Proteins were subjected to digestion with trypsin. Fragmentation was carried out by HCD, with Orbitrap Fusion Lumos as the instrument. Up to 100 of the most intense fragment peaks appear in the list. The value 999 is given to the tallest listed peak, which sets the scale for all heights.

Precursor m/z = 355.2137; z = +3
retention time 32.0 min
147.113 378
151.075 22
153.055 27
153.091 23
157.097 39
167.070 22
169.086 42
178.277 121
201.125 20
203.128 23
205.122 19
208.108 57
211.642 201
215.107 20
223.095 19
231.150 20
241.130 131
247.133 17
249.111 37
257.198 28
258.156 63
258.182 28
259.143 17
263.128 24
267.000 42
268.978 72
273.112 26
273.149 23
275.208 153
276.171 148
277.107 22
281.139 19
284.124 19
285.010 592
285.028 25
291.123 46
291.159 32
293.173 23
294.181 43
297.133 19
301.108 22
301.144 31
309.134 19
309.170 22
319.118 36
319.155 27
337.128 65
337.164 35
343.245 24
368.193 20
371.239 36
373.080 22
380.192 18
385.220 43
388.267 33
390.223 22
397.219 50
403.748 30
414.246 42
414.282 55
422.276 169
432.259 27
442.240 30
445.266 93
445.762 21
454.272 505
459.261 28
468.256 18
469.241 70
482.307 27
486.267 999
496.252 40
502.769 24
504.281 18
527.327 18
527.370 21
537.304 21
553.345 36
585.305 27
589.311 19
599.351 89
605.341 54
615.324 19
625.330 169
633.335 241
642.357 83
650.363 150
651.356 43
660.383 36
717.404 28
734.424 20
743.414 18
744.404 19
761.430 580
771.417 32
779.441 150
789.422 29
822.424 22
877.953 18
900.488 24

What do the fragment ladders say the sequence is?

For the precursor at m/z 355.2137 in charge state 3+, the neutral mass is 1062.619 Da.

y series, C-terminal residue first, counted from water plus a proton (19.018):
y1 147.113: +128.095 = K
y2 275.208: +128.095 = K
y3 422.276: +147.068 = F
y4 537.304: +115.028 = D
Between the last y ion and the whole peptide (MH+): 526.32 = a gap that this step does not resolve

b fragments, read from the N-terminus, starting with one proton (1.007):
b ion 157.097: +156.090 = a gap, perhaps R, or G + V
b ion 414.246: +257.149 = a gap, perhaps E + K, or R + T
b ion 527.327: +113.081 = L/I
b ion 642.357: +115.030 = D
b ion 789.422: +147.065 = F
Mass difference, last b ion to MH+ minus H2O: 256.19 = perhaps K + K

From these steps alone: [gap 156.090][gap 257.149]LDFKK. L stands for leucine or isoleucine, which have the same mass.

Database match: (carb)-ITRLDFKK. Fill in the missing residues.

Gap 156.090 -> (carb)-I (156.090)
Gap 257.149 -> TR (257.149)
Its calculated mass is 1062.619 Da, and the precursor gives 1062.619.

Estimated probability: 85%
Annotation:
m/z 147.11: y1
m/z 275.21: y2
m/z 422.28: y3
m/z 211.64: y3++
m/z 537.30: y4
m/z 403.75: y6++
m/z 454.27: y7++
m/z 157.10: b1
m/z 414.25: b3
m/z 527.33: b4
m/z 642.36: b5
m/z 789.42: b6
m/z 459.26: b7++
m/z 257.20: y2-H2O
m/z 258.18: y2-NH3
m/z 203.13: y3-NH3++
m/z 445.27: y7-H2O++
m/z 445.76: y7-NH3++
m/z 397.22: b3-NH3
m/z 625.33: b5-NH3
m/z 771.42: b6-H2O
m/z 900.49: b7-NH3
m/z 761.43: a6
m/z 371.24: internal-TRL
m/z 385.22: internal-RLD
m/z 486.27: internal-TRLD
m/z 504.28: internal-LDFK